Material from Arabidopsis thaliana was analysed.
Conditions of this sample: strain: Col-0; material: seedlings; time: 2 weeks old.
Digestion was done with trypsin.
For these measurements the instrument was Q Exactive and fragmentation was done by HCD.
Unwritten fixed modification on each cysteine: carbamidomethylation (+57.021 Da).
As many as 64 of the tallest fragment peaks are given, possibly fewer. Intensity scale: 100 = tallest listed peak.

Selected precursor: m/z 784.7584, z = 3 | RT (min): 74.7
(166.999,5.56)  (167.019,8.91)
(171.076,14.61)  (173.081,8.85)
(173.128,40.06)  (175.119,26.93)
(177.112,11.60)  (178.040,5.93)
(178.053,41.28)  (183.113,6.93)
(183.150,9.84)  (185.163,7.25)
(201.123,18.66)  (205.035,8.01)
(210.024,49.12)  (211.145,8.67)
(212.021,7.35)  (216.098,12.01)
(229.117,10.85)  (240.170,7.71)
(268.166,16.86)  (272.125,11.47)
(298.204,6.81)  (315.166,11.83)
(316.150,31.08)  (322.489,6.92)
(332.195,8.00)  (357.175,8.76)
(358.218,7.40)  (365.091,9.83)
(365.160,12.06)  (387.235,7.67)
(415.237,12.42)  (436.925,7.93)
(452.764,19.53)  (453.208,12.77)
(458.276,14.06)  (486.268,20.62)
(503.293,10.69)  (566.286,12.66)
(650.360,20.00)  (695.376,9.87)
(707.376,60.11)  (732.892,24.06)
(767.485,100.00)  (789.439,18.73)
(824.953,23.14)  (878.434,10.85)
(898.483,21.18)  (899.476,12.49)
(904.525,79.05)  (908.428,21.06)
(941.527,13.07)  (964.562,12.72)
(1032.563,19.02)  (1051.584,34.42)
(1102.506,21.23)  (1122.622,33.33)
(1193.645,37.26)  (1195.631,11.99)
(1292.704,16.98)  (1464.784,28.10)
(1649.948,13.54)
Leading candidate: TSTPGIFAIGDVAAFPLKIYDR, very strong
Chemical formula: C110H170N26O31 | Mass error: +0.4 ppm | Backbone bonds with an ion: 12 of 21 | Measured neutral mass: 2351.253 Da
Ions assigned:
  175.119 y1
  453.208 y3
  566.286 y4
  904.525 y7
  452.764 y7++
  1051.584 y8
  1122.622 y9
  1193.645 y10
  1292.704 y11
  1464.784 y13
  732.892 y13++
  789.439 y14++
  824.953 y15++
  898.483 y16++
  695.376 y12-H2O++
  171.076 b2-H2O
  272.125 b3-H2O
  941.527 b19-H2O++
  268.166 int PGI
  332.195 int IFA
  357.175 int AIGD
  486.268 int PGIFA